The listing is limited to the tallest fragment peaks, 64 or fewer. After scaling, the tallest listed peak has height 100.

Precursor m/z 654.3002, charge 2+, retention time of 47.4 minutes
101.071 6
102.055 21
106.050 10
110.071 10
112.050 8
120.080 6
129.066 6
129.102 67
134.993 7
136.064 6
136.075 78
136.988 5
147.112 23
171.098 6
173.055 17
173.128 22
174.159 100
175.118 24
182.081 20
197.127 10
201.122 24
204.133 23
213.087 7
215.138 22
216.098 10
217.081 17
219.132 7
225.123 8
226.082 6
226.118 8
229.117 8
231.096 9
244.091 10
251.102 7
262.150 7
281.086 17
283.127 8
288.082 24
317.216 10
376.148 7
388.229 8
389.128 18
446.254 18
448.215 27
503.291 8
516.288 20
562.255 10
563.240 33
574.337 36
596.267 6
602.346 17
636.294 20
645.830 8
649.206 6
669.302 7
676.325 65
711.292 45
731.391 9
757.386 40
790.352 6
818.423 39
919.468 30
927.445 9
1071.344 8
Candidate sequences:
1) N(deam)GDTTSEGVELGK - 0.98
Modified residues: deamidation on N1; Chemical formula: C52H86N14O25; Monoisotopic mass: 1306.5889 Da; Matched intensity: 27%
Annotated peaks:
- E immonium, 102.055
- y1-H2O, 129.102
- y1, 147.112
- b2, 173.055
- y2, 204.133
- b3, 288.082
- y3, 317.216
- b4, 389.128
- y4, 446.254
- y6, 602.346
- y7, 731.391
- y8, 818.423
- y9, 919.468

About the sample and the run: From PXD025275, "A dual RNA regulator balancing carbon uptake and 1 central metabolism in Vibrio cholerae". Sample source (organism): Vibrio cholerae O1 biovar El Tor str. N16961. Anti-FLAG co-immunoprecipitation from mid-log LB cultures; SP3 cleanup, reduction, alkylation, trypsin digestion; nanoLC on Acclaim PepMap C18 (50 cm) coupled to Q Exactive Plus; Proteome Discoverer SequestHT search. Sample conditions: material: cell lysate immunoprecipitate; genotype: wild type with SPA-tagged vcdP over-expression plasmid; treatment: anti-FLAG pull-down; medium: LB; time: mid-log phase. Protease: trypsin. Instrument = Q Exactive Plus; fragmentation = HCD.